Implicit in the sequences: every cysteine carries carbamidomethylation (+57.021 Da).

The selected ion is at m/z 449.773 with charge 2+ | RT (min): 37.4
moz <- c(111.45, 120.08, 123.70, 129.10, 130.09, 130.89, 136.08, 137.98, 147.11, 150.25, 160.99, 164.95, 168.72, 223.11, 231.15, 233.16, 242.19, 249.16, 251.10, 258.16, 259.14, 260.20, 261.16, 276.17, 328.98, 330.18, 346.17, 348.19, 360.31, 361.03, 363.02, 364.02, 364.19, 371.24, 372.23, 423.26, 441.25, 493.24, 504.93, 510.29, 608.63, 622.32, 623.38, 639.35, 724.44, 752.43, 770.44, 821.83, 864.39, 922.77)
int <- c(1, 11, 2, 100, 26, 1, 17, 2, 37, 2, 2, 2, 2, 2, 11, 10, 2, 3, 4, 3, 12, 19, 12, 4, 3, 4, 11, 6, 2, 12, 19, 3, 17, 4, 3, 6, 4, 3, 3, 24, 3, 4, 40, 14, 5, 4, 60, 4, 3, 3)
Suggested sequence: KFISYLK
Probability correct: 0.99
Modified residues: none | Theoretical neutral mass: 897.5324 Da | Backbone bonds with an ion: 6 of 6 | From protein: Tumor necrosis factor receptor superfamily member 10D (TNFRSF10D, Q9UBN6) | Location: 235-241 | Observed mass: 897.531 Da | Order taken from the database: none
Assignments: 129.10 is y1-18, 770.44 is y6, 623.38 is y5, 147.11 is y1, 130.09 is y1-17, 510.29 is y4, 260.20 is y2, 364.19 is internal-ISY, 136.08 is imm(Y), 639.35 is b5, 259.14 is b2-17, 261.16 is internal-FI, 120.08 is imm(F), 346.17 is internal-ISY-18, 233.16 is internal-FI-28, 348.19 is internal-FIS, 423.26 is y3, 251.10 is internal-SY, 752.43 is b6, 276.17 is b2, 371.24 is b3-18, 622.32 is b5-17, 330.18 is internal-FIS-18, 372.23 is b3-17, 258.16 is b2-18, 223.11 is internal-SY-28, 242.19 is y2-18

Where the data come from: Taxon: Homo sapiens. Enzyme: trypsin. Dissociation method: HCD.